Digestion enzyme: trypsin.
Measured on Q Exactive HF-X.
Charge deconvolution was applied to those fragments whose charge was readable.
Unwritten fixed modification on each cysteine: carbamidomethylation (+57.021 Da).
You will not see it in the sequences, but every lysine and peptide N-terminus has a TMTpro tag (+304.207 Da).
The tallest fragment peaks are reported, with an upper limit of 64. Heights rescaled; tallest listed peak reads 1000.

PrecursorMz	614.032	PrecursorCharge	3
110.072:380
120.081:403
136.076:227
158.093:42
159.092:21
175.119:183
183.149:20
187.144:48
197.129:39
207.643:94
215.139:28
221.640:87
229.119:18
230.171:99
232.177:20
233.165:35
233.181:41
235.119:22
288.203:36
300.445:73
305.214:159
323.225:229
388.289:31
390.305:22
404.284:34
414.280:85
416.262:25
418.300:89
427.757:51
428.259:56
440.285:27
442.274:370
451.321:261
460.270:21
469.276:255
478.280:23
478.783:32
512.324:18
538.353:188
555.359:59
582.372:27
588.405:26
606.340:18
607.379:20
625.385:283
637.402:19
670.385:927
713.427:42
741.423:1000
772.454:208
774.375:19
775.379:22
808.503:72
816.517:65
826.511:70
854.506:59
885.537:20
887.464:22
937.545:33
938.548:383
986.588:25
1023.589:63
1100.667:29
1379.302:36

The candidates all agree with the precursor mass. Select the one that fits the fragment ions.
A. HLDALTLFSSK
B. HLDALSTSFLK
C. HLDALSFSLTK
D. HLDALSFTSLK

Selected: A, HLDALTLFSSK. In terms of matched b and y ions, the counts are 14 for A, 9 for B, 9 for C and 9 for D.

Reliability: very high, 99%
Peaks accounted for:
  110.072 H immonium
  120.081 F immonium
  187.144 internal LT-CO
  197.129 internal LT-H2O
  215.139 internal LT
  221.640 b1²⁺
  229.119 internal LD
  305.214 tag ion
  414.280 a1
  427.757 b5²⁺
  428.259 b5²⁺ M+1
  442.274 b1
  451.321 y1
  469.276 b6-H2O²⁺
  478.280 b6²⁺
  538.353 y2
  555.359 b2
  607.379 y3-H2O
  625.385 y3
  670.385 b3
  713.427 a4
  741.423 b4
  772.454 y4
  826.511 a5
  854.506 b5
  885.537 y5
  937.545 b6-H2O
  986.588 y6